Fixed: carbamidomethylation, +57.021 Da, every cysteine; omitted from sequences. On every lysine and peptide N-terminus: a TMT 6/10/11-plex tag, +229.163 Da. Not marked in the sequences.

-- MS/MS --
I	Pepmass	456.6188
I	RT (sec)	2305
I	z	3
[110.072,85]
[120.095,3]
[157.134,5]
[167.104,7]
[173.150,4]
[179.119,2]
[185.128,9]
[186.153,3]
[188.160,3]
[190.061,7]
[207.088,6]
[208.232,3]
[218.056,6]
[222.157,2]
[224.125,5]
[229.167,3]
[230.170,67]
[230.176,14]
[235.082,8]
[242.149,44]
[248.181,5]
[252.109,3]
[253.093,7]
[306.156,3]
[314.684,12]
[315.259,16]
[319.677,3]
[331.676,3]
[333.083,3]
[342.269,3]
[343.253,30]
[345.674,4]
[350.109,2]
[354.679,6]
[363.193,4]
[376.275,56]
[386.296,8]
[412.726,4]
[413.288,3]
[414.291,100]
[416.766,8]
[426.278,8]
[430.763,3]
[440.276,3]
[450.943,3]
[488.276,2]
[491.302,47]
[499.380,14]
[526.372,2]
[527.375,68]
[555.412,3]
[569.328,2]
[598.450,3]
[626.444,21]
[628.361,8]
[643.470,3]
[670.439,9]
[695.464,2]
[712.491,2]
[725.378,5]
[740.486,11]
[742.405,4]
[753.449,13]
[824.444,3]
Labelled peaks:
Imm-H	110.072
internal AI-CO	157.134
internal AI	185.128
tag ion	230.170
internal NH	252.109
internal HD	253.093
y3^2	314.684
a1	315.259
b1	343.253
y4-NH3^2	363.193
y1	376.275
a2	386.296
y5-NH3^2	412.726
b2	414.291
b6-NH3^2	430.763
p-NH3^3	450.943
b7-NH3^2	488.276
y2	491.302
a3	499.380
b3	527.375
a4	598.450
b4	626.444
y3	628.361
a5	712.491
y4-NH3	725.378
b5	740.486
y4	742.405
y5-NH3	824.444
Candidate sequences:
1) IAIVNHDK (99%)
Molecular formula: C56[13C]8H108N14[15N]2O16; Precursor error: +0.5 ppm; Explained intensity: 74%; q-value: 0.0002; Order not fixed by the main ion series: none

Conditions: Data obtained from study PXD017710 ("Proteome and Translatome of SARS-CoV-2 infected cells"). The origin of the sample is Homo sapiens. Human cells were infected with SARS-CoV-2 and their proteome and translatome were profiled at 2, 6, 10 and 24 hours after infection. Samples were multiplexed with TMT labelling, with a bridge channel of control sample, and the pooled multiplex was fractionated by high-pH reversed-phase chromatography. Sample details: run type: fraction series; material: cells; fraction: 5. The enzyme used for digestion was trypsin. Mass spectrometer: Q Exactive HF. Fragmentation method: HCD.